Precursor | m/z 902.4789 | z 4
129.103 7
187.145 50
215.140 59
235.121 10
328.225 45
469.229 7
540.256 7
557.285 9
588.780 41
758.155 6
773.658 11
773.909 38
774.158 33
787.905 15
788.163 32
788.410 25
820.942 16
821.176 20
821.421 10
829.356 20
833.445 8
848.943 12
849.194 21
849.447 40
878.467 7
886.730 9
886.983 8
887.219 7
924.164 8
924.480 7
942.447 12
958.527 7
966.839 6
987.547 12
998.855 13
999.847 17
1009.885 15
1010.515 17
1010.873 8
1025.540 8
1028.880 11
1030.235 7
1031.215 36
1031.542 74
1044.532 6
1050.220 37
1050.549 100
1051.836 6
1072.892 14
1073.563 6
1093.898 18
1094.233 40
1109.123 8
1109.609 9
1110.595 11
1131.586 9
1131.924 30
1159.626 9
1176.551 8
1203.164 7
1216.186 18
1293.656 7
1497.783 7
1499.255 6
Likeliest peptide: TILMGPPGAGKGTQAAVLVDRFHIPHISTGDM[+15.9949]FR (90%)
Chemical formula: C160H256N46O45S2
Share of listed intensity explained: 61%
Backbone bonds with an ion: 11 of 33
From protein: Adenylate kinase (adk, A0A8S0WEI5)
Location: 3-36
Neutral mass: 3605.886 Da
Fragment annotation:
129.103 7 none
187.145 50 a2
215.140 59 b2
235.121 10 y3(2+)
328.225 45 b3
469.229 7 y3
540.256 7 y9(2+)
557.285 9 none
588.780 41 y10(2+)
758.155 6 none
773.658 11 none
773.909 38 none
774.158 33 none
787.905 15 none
788.163 32 none
788.410 25 none
820.942 16 none
821.176 20 none
821.421 10 none
829.356 20 y7
833.445 8 none
848.943 12 y32(4+)
849.194 21 y32(4+)+i
849.447 40 y32(4+)+2i
878.467 7 none
886.730 9 none
886.983 8 none
887.219 7 none
924.164 8 none
924.480 7 none
942.447 12 y8
958.527 7 none
966.839 6 none
987.547 12 none
998.855 13 y28(3+)
999.847 17 none
1009.885 15 none
1010.515 17 none
1010.873 8 none
1025.540 8 none
1028.880 11 none
1030.235 7 none
1031.215 36 y29(3+)
1031.542 74 y29(3+)+i
1044.532 6 none
1050.220 37 y30(3+)
1050.549 100 y30(3+)+i
1051.836 6 none
1072.892 14 none
1073.563 6 none
1093.898 18 y31(3+)
1094.233 40 y31(3+)+i
1109.123 8 none
1109.609 9 none
1110.595 11 none
1131.586 9 y32(3+)
1131.924 30 y32(3+)+i
1159.626 9 b23(2+)
1176.551 8 y10
1203.164 7 none
1216.186 18 b24(2+)
1293.656 7 none
1497.783 7 y28(2+)
1499.255 6 none

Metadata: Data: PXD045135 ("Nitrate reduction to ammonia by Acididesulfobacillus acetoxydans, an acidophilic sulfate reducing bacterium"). Taxonomy: Acididesulfobacillus acetoxydans. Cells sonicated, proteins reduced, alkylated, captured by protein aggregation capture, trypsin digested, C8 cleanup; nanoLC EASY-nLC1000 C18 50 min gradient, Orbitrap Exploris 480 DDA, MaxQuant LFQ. Enzyme used for proteolysis: trypsin. Instrument used: Orbitrap Exploris 480. Fragmentation used: HCD.